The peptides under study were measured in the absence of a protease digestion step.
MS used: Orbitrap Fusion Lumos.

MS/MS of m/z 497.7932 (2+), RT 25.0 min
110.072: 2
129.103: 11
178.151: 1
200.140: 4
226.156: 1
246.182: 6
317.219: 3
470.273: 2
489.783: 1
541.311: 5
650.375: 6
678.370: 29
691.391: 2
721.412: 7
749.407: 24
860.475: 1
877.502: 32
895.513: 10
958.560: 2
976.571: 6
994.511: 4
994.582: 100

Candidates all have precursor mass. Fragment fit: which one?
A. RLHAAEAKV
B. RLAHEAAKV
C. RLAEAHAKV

C, that is, RLAEAHAKV.

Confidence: high
Annotated peaks: y(2) at 246.182; y(3) at 317.219; b(4) at 470.273; b(5) at 541.311; b(6) at 678.370; b(7) at 749.407; b(8) at 877.502; b(8)-17 at 860.475; a(6) at 650.375; a(7) at 721.412; precursor at 994.582; internal AK at 200.140; immonium H at 110.072